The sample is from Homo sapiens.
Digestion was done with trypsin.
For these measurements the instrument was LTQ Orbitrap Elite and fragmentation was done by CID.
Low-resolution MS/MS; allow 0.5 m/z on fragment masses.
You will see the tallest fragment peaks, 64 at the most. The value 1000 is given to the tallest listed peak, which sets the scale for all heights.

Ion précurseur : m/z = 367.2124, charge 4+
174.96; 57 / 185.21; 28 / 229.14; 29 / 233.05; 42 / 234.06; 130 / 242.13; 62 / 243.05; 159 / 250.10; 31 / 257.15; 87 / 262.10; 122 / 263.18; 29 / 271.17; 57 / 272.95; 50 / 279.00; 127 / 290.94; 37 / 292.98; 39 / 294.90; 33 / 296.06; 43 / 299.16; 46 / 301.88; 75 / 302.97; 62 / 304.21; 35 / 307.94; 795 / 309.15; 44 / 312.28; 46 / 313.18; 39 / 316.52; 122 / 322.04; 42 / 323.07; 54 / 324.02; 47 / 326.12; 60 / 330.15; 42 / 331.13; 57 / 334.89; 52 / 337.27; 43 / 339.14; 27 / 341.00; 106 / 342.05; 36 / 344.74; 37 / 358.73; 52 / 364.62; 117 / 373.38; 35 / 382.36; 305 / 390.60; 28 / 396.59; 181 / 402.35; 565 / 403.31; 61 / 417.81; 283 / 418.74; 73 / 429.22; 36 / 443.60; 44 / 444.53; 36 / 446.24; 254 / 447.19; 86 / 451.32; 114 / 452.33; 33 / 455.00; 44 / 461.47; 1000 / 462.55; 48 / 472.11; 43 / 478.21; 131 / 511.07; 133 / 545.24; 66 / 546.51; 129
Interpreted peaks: y6++ = 382.36, y7++ = 417.81, y7+++ = 279.00, y8++ = 461.47, y9++ = 511.07, y9+++ = 341.00, y10++ = 546.51, y11+++ = 402.35, b2 = 262.10, b4 = 446.24, b5 = 545.24, b6++ = 316.52, y2-H2O = 257.15, a2 = 234.06, y8+++ or b6-H2O++ = 307.94, b4 iso1 = 447.19
Matches: {"NFIAVSAANRFKK": "firm, 99%"}
Calculated mass: 1464.8201 Da
Precursor mass error: +0.2 ppm
Explained intensity: 62%
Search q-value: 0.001
Source protein: Myosin light chain kinase 2, skeletal/cardiac muscle (MYLK2, Q9H1R3)
Observed mass: 1464.820 Da
Order taken from the database: N1-F2, A8-K13